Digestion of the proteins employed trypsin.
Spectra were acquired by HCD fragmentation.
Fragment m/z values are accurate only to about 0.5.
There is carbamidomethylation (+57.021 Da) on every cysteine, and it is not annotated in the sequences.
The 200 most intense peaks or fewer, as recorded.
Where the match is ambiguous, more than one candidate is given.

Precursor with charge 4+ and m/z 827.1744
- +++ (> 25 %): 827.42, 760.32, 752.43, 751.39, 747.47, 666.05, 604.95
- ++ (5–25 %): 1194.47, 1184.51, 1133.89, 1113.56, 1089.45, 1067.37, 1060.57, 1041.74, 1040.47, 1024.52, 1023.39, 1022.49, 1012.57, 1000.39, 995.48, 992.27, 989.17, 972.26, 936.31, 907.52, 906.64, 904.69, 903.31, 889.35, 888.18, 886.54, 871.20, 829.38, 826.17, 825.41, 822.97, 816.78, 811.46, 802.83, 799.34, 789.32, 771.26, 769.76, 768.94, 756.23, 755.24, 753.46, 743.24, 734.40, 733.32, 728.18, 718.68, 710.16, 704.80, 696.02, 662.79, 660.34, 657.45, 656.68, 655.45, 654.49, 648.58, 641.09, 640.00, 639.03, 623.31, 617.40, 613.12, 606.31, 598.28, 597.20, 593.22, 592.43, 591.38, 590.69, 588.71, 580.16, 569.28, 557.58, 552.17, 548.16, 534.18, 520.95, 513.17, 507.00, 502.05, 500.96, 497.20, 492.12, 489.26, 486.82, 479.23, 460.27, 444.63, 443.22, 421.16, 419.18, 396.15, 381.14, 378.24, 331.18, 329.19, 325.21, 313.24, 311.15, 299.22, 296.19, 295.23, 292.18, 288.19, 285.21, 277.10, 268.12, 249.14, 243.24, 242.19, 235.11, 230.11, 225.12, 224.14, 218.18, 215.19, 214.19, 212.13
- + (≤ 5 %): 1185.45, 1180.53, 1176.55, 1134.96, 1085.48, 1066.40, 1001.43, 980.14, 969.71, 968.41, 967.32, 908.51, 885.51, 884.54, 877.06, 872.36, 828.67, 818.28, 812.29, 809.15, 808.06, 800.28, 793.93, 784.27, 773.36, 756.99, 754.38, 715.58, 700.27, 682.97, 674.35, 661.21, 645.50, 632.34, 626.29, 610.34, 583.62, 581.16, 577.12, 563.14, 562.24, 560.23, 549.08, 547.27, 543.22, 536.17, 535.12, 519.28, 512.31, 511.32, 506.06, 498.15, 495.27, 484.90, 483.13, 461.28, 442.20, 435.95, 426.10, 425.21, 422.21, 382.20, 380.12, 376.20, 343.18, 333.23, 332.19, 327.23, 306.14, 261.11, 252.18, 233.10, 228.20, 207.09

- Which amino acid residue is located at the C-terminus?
  Lysine (K).

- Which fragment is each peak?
  y2 = 218.18, y3 = 331.18, y4 = 460.27, y5 = 597.20, y5^2 = 299.22, y7 = 751.39, y11 = 1176.55, y12^2 = 617.40, y13^2 = 666.05, y14^2 = 747.47, y15^2 = 829.38, y21^2 = 1133.89, b2 = 242.19, b3 = 313.24, b5 = 547.27, b9^2 = 520.95, b2-18 = 224.14, a2 = 214.19, b11^2 or b16^3 = 604.95, b12^2 or y6 = 654.49, b14^2 or b21^3 = 768.94, b9-18 or y28^3 = 1022.49, b9 or y19-18^2 = 1040.47, y4 M+1 = 461.28, y7 M+1 = 752.43

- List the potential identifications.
  KIASFLENHPAVQTLYYPGSSNHPGHELAK
Estimated confidence: 99%

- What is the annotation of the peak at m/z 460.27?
  You are looking at y4 at m/z 460.27, which corresponds to the last 4 residues (ELAK), charge 1+.

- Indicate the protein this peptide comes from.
  Cystathionine gamma-lyase (mccB, O05394), residues 258 to 287.